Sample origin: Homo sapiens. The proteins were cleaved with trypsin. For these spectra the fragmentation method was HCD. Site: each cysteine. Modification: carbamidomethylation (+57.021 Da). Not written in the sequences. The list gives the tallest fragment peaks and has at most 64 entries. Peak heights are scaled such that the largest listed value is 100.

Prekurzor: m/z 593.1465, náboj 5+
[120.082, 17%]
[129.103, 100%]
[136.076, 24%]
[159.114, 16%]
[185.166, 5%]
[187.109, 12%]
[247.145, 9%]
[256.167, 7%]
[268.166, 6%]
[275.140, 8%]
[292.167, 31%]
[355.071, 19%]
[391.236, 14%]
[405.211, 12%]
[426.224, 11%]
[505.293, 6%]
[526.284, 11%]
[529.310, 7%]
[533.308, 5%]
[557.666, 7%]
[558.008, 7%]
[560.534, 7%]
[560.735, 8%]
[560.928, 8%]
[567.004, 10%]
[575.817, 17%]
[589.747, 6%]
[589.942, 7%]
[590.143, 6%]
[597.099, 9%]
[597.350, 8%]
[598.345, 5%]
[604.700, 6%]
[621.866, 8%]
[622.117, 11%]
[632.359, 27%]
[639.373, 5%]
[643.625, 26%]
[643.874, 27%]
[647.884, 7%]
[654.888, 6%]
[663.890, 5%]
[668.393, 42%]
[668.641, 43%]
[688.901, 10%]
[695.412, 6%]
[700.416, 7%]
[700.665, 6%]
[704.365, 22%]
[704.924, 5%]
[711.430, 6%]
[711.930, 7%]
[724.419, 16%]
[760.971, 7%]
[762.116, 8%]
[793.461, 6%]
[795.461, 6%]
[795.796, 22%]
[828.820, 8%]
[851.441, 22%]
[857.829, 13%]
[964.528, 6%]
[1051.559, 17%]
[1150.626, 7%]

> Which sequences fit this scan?
YKVSVTLSGKKVTGHILVSLFGNKGNSK (99%)

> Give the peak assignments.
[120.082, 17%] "imm. F"
[129.103, 100%] "y_1-H2O"
[136.076, 24%] "imm. Y"
[159.114, 16%] "int. VS-CO"
[185.166, 5%] "n/a"
[187.109, 12%] "int. VS"
[247.145, 9%] "n/a"
[256.167, 7%] "n/a"
[268.166, 6%] "n/a"
[275.140, 8%] "b_2-NH3"
[292.167, 31%] "b_2"
[355.071, 19%] "n/a"
[391.236, 14%] "b_3"
[405.211, 12%] "y_4"
[426.224, 11%] "y_8^2"
[505.293, 6%] "y_14^3"
[526.284, 11%] "y_10^2"
[529.310, 7%] "b_15^3"
[533.308, 5%] "y_5"
[557.666, 7%] "n/a"
[558.008, 7%] "n/a"
[560.534, 7%] "y_27^5"
[560.735, 8%] "y_27^5 iso1"
[560.928, 8%] "n/a"
[567.004, 10%] "b_16^3"
[575.817, 17%] "y_11^2"
[589.747, 6%] "p-NH3^5"
[589.942, 7%] "p-NH3^5 iso1"
[590.143, 6%] "p-NH3^5 iso2"
[597.099, 9%] "n/a"
[597.350, 8%] "n/a"
[598.345, 5%] "n/a"
[604.700, 6%] "b_17^3"
[621.866, 8%] "n/a"
[622.117, 11%] "n/a"
[632.359, 27%] "y_12^2"
[639.373, 5%] "n/a"
[643.625, 26%] "n/a"
[643.874, 27%] "n/a"
[647.884, 7%] "n/a"
[654.888, 6%] "n/a"
[663.890, 5%] "n/a"
[668.393, 42%] "n/a"
[668.641, 43%] "n/a"
[688.901, 10%] "y_13^2"
[695.412, 6%] "y_20^3"
[700.416, 7%] "n/a"
[700.665, 6%] "n/a"
[704.365, 22%] "n/a"
[704.924, 5%] "n/a"
[711.430, 6%] "n/a"
[711.930, 7%] "n/a"
[724.419, 16%] "y_21^3"
[760.971, 7%] "n/a"
[762.116, 8%] "y_22^3"
[793.461, 6%] "b_15^2"
[795.461, 6%] "n/a"
[795.796, 22%] "y_23^3"
[828.820, 8%] "y_24^3"
[851.441, 22%] "y_8"
[857.829, 13%] "y_25^3"
[964.528, 6%] "y_9"
[1051.559, 17%] "y_10"
[1150.626, 7%] "y_11"